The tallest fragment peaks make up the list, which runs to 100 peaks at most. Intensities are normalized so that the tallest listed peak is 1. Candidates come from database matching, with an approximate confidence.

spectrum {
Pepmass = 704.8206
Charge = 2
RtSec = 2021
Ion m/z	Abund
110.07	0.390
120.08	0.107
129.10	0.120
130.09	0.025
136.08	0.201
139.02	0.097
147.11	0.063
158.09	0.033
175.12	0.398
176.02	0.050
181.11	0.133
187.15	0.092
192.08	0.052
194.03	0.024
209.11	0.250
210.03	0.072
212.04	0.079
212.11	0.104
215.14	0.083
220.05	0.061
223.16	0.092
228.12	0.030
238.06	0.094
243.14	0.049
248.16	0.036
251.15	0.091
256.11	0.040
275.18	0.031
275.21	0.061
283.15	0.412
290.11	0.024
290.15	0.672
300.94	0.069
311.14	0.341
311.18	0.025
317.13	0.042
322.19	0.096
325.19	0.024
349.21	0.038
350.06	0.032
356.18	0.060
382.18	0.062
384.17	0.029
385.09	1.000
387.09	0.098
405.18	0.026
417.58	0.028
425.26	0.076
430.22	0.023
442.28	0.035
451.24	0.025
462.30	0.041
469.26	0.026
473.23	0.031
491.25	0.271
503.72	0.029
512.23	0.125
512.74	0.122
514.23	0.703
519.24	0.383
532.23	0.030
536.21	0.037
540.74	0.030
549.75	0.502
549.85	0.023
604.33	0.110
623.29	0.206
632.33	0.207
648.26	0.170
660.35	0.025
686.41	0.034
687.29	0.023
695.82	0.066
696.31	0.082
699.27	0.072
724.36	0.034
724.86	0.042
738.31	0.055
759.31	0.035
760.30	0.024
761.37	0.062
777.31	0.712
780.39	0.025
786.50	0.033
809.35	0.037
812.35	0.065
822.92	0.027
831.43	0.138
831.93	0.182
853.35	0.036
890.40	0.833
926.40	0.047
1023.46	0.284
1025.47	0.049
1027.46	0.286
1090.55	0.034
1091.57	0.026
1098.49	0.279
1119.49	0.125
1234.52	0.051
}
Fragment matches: 110.07 = imm. H | 120.08 = imm. F | 136.08 = imm. Y | 158.09 = y1-NH3 | 175.12 = y1 | 181.11 = AH-CO internal | 209.11 = AH internal | 215.14 = IE-CO internal | 223.16 = HI-CO internal | 243.14 = IE internal | 251.15 = HI internal | 283.15 = a2 | 290.15 = y2 | 311.14 = b2 | 322.19 = AHI internal | 356.18 = FAH internal | 382.18 = b3 | 405.18 = y3 | 451.24 = AHIE internal | 469.26 = FAHI internal | 491.25 = a4 | 514.23 = y8^2 | 519.24 = b4 | 540.74 = y9-H2O^2 | 549.75 = y9^2 | 604.33 = a5 | 623.29 = y10^2 | 632.33 = b5 | 648.26 = y5 | 695.82 = precursor-H2O^2 | 696.31 = precursor-NH3^2 | 759.31 = y6-H2O | 761.37 = b6 | 777.31 = y6 | 890.40 = y7 | 1027.46 = y8 | 1098.49 = y9 | 1119.49 = b9 | 1234.52 = b10
Proposed sequence: YFAHIEENDDR, very high, 99%
Formula: C61H85N17O22
Mass error: +15.0 ppm
Intensity explained: 66%
Cleavages seen: 9 of 10
Taxon: Leuconostoc gelidum
Neutral mass: 1407.627 Da
Order not shown by the fragments: E7-N8

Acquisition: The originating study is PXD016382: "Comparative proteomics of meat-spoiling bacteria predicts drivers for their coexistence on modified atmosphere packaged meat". Recorded for this sample: material: bacterial cells; medium: meat simulation medium; time: exponential growth phase. Proteolysis: trypsin. Spectra from Q Exactive HF-X, fragmentation method HCD.